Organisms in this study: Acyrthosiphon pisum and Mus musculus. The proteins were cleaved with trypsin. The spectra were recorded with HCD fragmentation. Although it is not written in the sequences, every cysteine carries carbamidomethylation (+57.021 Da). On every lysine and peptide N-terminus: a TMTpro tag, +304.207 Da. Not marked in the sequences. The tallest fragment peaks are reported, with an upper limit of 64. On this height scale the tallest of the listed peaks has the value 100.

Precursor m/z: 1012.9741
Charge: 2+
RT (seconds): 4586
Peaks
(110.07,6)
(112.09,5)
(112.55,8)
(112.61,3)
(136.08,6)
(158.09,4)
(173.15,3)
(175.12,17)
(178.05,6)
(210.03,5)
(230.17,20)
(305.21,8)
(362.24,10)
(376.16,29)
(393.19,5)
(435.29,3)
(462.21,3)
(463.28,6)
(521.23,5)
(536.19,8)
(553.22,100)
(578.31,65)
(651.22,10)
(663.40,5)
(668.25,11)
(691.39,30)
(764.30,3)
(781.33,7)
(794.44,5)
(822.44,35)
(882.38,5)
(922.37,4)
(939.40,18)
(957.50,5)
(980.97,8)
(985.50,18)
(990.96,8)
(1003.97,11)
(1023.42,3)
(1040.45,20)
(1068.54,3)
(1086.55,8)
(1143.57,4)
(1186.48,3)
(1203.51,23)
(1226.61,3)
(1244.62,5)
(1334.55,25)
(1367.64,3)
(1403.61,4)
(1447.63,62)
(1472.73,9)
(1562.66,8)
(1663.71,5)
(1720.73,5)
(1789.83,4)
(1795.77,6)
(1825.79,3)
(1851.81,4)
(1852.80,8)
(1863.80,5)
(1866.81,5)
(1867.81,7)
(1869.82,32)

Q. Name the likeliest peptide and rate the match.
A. GTDIMYTGTLDCW(diox)R
Estimated probability: 0.90

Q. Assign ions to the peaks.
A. y3 at 553.22, b3 at 578.31, y11 at 1447.63, b5 at 822.44, b4 at 691.39, y2-NH3 at 376.16, y10 at 1334.55, y9 at 1203.51, y8 at 1040.45, b6 at 985.50, y7 at 939.40, y1 at 175.12, parent-H2O++ at 1003.97, y4 at 668.25, b1 at 362.24, y4-NH3 at 651.22, b11 at 1472.73, b7 at 1086.55, y3-NH3 at 536.19, intact tag at 305.21, y12 at 1562.66, y5 at 781.33, b2 at 463.28, imm(Y) at 136.08, b9 at 1244.62, a6 at 957.50, y13 at 1663.71, y2 at 393.19, a4 at 663.40, imm(R-NH3) at 112.09, y6 at 882.38, a5 at 794.44, y7-NH3 at 922.37, b8 at 1143.57, y1-NH3 at 158.09, y8-NH3 at 1023.42, b9-H2O at 1226.61, b7-H2O at 1068.54, y9-NH3 at 1186.48, y5-NH3 at 764.30, a2 at 435.29